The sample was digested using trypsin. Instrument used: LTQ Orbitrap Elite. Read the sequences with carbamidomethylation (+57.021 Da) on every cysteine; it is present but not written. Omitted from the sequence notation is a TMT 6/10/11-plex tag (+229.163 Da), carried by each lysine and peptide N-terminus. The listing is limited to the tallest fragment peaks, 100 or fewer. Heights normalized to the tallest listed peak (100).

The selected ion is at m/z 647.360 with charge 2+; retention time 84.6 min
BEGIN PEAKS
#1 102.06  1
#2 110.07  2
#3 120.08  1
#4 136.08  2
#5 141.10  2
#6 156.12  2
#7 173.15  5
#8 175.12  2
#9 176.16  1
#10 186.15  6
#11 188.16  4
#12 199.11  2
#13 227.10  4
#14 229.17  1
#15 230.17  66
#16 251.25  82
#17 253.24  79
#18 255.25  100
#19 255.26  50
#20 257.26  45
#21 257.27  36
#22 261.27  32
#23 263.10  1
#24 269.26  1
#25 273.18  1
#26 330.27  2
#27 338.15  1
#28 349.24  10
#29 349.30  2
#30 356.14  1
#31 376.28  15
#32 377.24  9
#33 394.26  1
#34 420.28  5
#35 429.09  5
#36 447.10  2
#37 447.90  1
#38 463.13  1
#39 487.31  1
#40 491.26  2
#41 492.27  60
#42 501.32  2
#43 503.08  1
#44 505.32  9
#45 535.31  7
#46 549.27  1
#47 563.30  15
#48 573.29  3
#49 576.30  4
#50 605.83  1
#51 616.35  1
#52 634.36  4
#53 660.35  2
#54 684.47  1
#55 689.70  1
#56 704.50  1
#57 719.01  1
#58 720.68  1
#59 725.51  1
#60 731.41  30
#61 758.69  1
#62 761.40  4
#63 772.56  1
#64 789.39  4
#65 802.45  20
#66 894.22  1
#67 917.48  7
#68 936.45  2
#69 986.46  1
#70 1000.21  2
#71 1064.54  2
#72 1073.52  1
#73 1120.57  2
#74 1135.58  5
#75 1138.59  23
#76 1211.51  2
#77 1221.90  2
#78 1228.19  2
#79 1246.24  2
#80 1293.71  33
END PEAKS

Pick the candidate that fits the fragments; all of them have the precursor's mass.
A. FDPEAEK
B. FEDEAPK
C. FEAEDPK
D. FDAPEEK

Pick D, FDAPEEK.

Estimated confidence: 99%
Fragment assignments: whole tag at 230.17 | b2 at 492.27 | precursor at 1293.71 | y4 at 731.41 | y5 at 802.45 | b3 at 563.30 | y1 at 376.28 | a1 at 349.24 | y2 at 505.32 | b1 at 377.24 | y6 at 917.48 | a3 at 535.31 | b5 at 789.39 | y3 at 634.36 | a5 at 761.40 | b4 at 660.35 | int. PEE at 356.14 | y3-H2O at 616.35 | y2-H2O at 487.31 | Imm-E at 102.06 | Imm-F at 120.08